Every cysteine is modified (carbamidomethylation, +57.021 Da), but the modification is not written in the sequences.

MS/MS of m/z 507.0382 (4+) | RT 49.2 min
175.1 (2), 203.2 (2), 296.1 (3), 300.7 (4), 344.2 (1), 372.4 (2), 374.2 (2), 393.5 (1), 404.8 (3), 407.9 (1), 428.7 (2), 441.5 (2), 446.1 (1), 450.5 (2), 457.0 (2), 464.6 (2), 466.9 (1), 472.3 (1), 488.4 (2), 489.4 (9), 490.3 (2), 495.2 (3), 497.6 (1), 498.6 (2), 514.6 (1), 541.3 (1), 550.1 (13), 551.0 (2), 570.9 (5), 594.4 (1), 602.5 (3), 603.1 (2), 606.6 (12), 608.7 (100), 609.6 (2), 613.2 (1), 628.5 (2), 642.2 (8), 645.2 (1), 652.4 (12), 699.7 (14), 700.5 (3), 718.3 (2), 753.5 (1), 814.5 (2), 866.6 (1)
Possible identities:
  AMLRGVDALADAVKVTLGPK | 99%
PTMs: none | Monoisotopic mass: 2024.1452 Da | Precursor mass error: -10.6 ppm | Share of listed intensity explained: 68% | Protein: Chaperonin GroEL (groEL, P28598) | Protein positions: 14-33 | Species: Bacillus subtilis | Neutral mass: 2024.124 Da | Residues the ladder does not order: R4-V6, D7-A8, A10-K20
Annotation:
550.1 → y11^2+
606.6 → y12^2+
404.8 → y12^3+
699.7 → y14^2+
570.9 → y17^3+
608.7 → y18^3+
652.4 → y19^3+
628.5 → b6
175.1 → a2

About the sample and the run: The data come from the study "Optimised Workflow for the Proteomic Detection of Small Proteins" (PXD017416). The sample under study is from Bacillus subtilis subsp. subtilis str. 168. Sample conditions: strain: 168 trp+; material: cells (intracellular proteins); extract: Arg-C digest; method: LTQ Orbitrap Elite, CID. Precursors were fragmented using CID. Fragment tolerance: 0.5 m/z.